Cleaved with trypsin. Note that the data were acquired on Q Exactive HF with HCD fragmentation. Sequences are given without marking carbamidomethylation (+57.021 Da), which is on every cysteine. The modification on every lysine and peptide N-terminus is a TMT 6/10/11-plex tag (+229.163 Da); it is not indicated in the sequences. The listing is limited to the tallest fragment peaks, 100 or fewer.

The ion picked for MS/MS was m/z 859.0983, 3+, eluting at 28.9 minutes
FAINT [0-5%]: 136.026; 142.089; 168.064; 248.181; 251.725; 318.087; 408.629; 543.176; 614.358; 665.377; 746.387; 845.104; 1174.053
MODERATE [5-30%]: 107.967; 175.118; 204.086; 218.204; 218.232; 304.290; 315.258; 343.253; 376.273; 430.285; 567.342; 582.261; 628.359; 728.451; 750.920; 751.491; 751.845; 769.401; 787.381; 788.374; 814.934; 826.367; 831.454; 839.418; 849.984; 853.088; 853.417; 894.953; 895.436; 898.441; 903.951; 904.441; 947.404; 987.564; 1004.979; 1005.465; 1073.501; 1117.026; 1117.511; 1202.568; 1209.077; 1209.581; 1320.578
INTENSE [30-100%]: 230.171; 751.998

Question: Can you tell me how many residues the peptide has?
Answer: 17 amino acid residues.

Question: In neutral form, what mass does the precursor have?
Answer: A neutral mass of 2574.273 Da follows from (m/z − 1.00728) × 3.

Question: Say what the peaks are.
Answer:
y1 175.118
intact tag 230.171
a1 315.258
b1 343.253
b2 430.285
b3 567.342
b7 2+ 628.359
b5 769.401
y6 787.381
b10 2+ 814.934
y11 2+ 839.418
parent-H2O 3+ 853.088
parent-NH3 3+ 853.417
b11 2+ 894.953
y12-NH3 2+ 895.436
b6 898.441
y12 2+ 903.951
y7 947.404
y14 2+ 1004.979
y15 2+ 1073.501
y16 2+ 1117.026
y10 1320.578

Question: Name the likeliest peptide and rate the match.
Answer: LSHSDEKPFECPICNQR, probability 0.99

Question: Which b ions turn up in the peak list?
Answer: b1, b2, b3, b5, b6, b7, b10 and b11.